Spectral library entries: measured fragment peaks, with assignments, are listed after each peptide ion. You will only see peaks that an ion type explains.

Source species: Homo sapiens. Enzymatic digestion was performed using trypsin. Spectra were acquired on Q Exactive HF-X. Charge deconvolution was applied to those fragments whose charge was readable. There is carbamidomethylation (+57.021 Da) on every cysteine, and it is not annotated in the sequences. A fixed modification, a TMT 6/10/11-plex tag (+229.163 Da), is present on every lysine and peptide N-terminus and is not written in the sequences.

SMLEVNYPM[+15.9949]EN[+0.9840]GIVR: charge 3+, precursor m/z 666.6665
102.055 145 = E immonium, 136.076 892 = Y immonium, 158.092 54 = y1-17, 175.119 416 = y1, 230.170 750 = intact tag,
286.140 60 = int(N[+0.9840]GI), 317.202 102 = b1, 444.293 667 = y4, 448.243 278 = b2, 466.729 117 = y8^2,
533.333 63 = a3, 559.320 237 = y5, 561.327 383 = b3, 662.375 116 = a4, 688.362 219 = y6,
690.369 999 = b4, 761.441 68 = a5, 771.399 150 = y7-64, 789.438 388 = b5, 835.401 79 = y7,
868.452 622 = y8-64, 875.488 87 = a6, 903.481 483 = b6, 932.449 65 = y8
Certainty: 95%

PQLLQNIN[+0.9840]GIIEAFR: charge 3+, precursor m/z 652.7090
101.071 147 = Q immonium, 102.055 79 = E immonium, 120.081 203 = F immonium, 158.092 55 = y1-17, 175.119 341 = y1,
230.170 397 = intact tag, 242.149 53 = int(QL), 243.109 62 = int(QN), 243.134 53 = int(IE), 286.139 99 = int(IN[+0.9840]G),
305.160 82 = y2-17, 314.171 47 = int(IEA), 322.187 37 = y2, 393.224 161 = y3, 427.287 55 = a2,
455.281 551 = b2, 522.266 148 = y4, 540.371 201 = a3, 568.366 999 = b3, 635.351 280 = y5,
681.450 566 = b4, 748.435 50 = y6, 805.456 448 = y7, 809.509 304 = b5, 895.556 38 = a6,
903.456 75 = y8-17, 920.483 711 = y8, 923.551 350 = b6, 1033.564 68 = y9, 1036.636 38 = b7,
1147.607 44 = y10
Certainty: 99%

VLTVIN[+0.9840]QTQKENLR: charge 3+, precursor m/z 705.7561
101.071 34 = Q immonium, 102.055 18 = E immonium, 112.087 16 = R-17 immonium, 158.092 18 = y1-17, 175.119 162 = y1,
201.123 23 = int(TV), 215.139 17 = int(LT), 230.170 376 = intact tag, 271.175 15 = y2-17, 288.203 29 = y2,
301.244 127 = a1, 329.239 198 = b1, 385.220 15 = y3-17, 402.246 47 = y3, 442.323 95 = b2,
543.370 142 = b3, 614.445 18 = a4, 624.429 37 = b4-18, 642.440 134 = b4, 755.524 56 = b5,
870.553 116 = b6, 1016.606 16 = y6, 1117.651 35 = y7, 1228.687 47 = y8-17, 1245.713 239 = y8,
1343.714 18 = y9-17, 1360.738 70 = y9, 1473.822 61 = y10, 1572.892 55 = y11, 1584.971 18 = b10,
1673.940 86 = y12, 1714.012 17 = b11, 1787.024 131 = y13, 1828.061 47 = b12, 2115.260 999 = precursor
Certainty: 99%